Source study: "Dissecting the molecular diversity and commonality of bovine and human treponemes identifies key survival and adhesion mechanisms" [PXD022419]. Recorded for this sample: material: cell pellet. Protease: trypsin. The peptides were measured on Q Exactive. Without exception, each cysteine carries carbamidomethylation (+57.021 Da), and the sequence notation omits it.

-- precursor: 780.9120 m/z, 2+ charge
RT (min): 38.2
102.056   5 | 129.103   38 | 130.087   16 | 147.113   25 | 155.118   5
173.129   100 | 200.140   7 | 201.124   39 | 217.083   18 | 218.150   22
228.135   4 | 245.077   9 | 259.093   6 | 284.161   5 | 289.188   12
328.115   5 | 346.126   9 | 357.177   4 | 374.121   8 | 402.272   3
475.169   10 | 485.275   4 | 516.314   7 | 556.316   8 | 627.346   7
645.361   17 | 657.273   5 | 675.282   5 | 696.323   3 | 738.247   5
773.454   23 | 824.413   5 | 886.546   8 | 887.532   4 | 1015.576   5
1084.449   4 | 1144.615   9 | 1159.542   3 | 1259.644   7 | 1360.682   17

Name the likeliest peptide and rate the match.
SLTDEEIKENLAAK (almost certain)

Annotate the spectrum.
E immonium (102.056); y1-H2O (129.103); y1-NH3 (130.087); y1 (147.113); a2 (173.129); y2-H2O (200.140); b2 (201.124); internal TD (217.083); y2 (218.150); internal NL (228.135); internal DE (245.077); internal EE (259.093); b3-H2O (284.161); y3 (289.188); internal TDE-H2O (328.115); internal TDE (346.126); internal ENL (357.177); internal DEE (374.121); y4 (402.272); internal TDEE (475.169); internal IKEN (485.275); y5 (516.314); y6-H2O (627.346); y6 (645.361); b6-H2O (657.273); b6 (675.282); y7 (773.454); y8 (886.546); y9 (1015.576); y10 (1144.615); b10 (1159.542); y11 (1259.644); y12 (1360.682)

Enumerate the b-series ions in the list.
b2, b6 and b10.

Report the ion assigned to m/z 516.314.
m/z 516.314 is identified as y5, representing the last 5 residues (NLAAK), charge 1+.

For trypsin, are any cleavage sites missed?
Missed cleavages: 1; C-terminal to K8.

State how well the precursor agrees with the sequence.
Compared with the calculated m/z (780.9094), the error amounts to +3.3 ppm.